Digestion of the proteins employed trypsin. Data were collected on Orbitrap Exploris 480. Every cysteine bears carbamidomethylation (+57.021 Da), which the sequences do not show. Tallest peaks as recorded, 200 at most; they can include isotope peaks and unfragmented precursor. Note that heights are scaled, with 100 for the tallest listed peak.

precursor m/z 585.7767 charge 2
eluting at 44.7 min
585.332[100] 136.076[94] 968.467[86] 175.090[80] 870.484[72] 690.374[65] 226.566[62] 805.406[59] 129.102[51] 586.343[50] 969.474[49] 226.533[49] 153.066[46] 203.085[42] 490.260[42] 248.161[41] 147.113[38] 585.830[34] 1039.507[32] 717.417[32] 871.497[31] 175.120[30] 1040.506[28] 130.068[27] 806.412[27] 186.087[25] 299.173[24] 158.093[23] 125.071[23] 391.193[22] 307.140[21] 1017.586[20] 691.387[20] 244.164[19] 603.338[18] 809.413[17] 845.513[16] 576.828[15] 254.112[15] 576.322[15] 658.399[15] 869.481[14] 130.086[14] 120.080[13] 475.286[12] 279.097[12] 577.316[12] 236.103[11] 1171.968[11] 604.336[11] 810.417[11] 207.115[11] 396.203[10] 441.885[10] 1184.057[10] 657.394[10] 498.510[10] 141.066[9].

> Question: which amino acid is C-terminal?
Arginine (R)

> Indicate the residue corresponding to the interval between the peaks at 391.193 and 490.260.
The spacing comes out at 99.067. That corresponds to valine (V), residue mass 99.068.

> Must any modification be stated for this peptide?
None to report.

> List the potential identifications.
MAYDSIVSER - near certain

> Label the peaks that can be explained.
| m/z | ion |
|---|---|
| 175.120 | y1 |
| 391.193 | y3 |
| 490.260 | y4 |
| 603.338 | y5 |
| 690.374 | y6 |
| 805.406 | y7 |
| 968.467 | y8 |
| 1039.507 | y9 |
| 203.085 | b2 |
| 158.093 | y1-17 |
| 175.090 | a2 |
| 279.097 | internal-YD |
| 136.076 | Y immonium |
| 604.336 | y5+i |
| 806.412 | y7+i |
| 969.474 | y8+i |
| 1040.506 | y9+i |

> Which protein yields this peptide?
beta-glucosidase (DAEQUDRAFT_752019, A0A165N9C9, Daedalea quercina), residues 164 to 173 (shared; other genes: 1).